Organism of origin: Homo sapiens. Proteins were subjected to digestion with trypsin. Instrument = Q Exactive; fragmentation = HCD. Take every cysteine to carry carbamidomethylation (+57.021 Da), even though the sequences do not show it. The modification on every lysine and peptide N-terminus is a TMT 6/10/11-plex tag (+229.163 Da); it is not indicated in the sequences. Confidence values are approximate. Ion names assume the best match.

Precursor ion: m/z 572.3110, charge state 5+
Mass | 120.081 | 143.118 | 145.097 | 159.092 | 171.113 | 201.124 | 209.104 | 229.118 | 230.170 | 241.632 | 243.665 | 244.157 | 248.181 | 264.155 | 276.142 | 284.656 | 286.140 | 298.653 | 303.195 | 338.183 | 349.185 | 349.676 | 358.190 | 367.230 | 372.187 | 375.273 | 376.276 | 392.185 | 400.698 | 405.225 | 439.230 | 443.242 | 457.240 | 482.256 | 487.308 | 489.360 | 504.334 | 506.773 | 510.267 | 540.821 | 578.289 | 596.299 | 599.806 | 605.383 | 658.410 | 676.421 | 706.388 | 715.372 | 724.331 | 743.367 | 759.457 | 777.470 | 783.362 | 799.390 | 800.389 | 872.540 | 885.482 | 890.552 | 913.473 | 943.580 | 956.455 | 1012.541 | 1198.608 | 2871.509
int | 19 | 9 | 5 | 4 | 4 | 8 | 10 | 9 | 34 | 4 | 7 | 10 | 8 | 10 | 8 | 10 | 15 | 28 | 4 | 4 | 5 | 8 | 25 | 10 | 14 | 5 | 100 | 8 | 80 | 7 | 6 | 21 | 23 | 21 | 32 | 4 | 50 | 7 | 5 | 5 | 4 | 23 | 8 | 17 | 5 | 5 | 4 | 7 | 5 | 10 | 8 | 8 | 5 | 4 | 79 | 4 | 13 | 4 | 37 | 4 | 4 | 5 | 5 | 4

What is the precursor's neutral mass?
Applying (m/z − 1.00728) × 5 yields 2856.519 Da.

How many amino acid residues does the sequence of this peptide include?
It contains 22 residues.

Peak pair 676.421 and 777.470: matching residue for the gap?
The match is threonine (T): gap 101.049, residue mass 101.048.

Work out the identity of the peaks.
y1 376.276; y2 504.334; y3 605.383; y3²⁺ 303.195; y4 676.421; y5 777.470; y6 890.552; b1 367.230; b2 482.256; b2²⁺ 241.632; b3 596.299; b3²⁺ 298.653; b4 743.367; b4²⁺ 372.187; b5 800.389; b5²⁺ 400.698; b6 913.473; b6²⁺ 457.240; b7 1012.541; b7²⁺ 506.773; b9 1198.608; b9²⁺ 599.806; y2-NH3 487.308; y2-NH3²⁺ 244.157; y4-H2O 658.410; y5-H2O 759.457; y6-H2O 872.540; y7-H2O 943.580; y8-H2O²⁺ 540.821; b3-H2O 578.289; b5-NH3 783.362; b5-NH3²⁺ 392.185; a4 715.372; a6 885.482; internal GI-CO 143.118; internal GI 171.113; internal TV 201.124; internal HA 209.104; internal VE 229.118; internal VEG 286.140; internal TVH 338.183; internal TTVH 439.230; immonium F 120.081; whole tag 230.170

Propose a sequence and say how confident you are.
HDNFGIVEGLM(+15.99)TTVHAITATQK (confident)

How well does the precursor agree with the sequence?
The calculated m/z equals 572.3115; accordingly, the error equals -0.8 ppm.

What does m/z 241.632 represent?
The peak at m/z 241.632 comes from b2²⁺, that is, the first 2 residues (HD), charge 2+.